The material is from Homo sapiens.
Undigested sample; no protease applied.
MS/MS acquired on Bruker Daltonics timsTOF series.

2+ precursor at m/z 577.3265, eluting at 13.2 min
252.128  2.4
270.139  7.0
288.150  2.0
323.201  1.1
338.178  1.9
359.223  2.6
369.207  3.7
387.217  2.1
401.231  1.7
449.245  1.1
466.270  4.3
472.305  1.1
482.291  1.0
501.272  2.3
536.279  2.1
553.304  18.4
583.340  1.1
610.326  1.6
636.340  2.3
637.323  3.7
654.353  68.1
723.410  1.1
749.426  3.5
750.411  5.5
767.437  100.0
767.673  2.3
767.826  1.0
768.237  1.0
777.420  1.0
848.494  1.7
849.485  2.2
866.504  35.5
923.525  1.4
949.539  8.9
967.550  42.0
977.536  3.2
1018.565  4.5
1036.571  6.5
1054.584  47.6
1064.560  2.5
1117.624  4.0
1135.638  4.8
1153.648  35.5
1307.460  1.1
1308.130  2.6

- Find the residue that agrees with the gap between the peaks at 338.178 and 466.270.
  The observed gap, 128.092, agrees with the residue mass of lysine (K), 128.095.

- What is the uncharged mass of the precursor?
  1152.638 Da, which is the difference m/z − 1.00728 multiplied by 2.

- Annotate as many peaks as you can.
  338.18 y2 +YR, 466.27 y3 +K, 553.30 y4 +S, 654.35 y5 +T, 767.44 y6 +L, 866.50 y7 +V, 967.55 y8 +T, 1054.58 y9 +S, 288.15 b3 +VST, 387.22 b4 +V, 449.25 y3-NH3, 536.28 y4-NH3, 636.34 y5-H2O, 637.32 y5-NH3, 749.43 y6-H2O, 750.41 y6-NH3, 848.49 y7-H2O, 849.49 y7-NH3, 949.54 y8-H2O, 1036.57 y9-H2O, 270.14 b3-H2O, 369.21 b4-H2O, 482.29 b5-H2O, 583.34 b6-H2O, 359.22 a4, 1153.65 p, 401.23 int(STVL)

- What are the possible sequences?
  VSTVLTSKYR
Estimated confidence: almost certain
Could also be: -